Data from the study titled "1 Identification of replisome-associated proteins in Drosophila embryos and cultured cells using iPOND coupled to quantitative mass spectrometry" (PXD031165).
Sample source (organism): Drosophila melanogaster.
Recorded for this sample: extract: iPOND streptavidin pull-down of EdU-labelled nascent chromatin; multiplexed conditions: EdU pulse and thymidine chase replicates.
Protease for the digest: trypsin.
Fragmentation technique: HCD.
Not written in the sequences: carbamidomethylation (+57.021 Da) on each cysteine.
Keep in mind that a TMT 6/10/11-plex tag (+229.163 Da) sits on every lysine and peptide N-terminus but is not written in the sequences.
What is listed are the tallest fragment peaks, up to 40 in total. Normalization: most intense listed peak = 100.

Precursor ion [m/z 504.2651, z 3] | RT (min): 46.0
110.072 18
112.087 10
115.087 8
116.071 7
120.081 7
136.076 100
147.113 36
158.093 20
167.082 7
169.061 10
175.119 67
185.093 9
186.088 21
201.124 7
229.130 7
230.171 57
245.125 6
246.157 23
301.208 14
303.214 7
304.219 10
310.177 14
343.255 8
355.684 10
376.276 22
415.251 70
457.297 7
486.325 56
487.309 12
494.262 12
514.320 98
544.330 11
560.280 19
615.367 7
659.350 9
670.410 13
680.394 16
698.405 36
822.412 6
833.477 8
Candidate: INSAADSERYR, probability 0.99
Modified residues: only the fixed ones
Formula: C60[13C]4H104N19[15N]O22
Calculated mass: 1509.7739 Da
Error: -0.3 ppm
Matched intensity: 34%
Bond coverage: 6 of 10
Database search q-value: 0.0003
Order not fixed by the main ion series: A5-D6, S7-Y10
Identified fragments: immonium R-NH3 112.087, immonium Y 136.076, y1-NH3 158.093, y1 175.119, whole tag 230.171, b1 343.255, y5^2 355.684, b2 457.297, b3 544.330, b4 615.367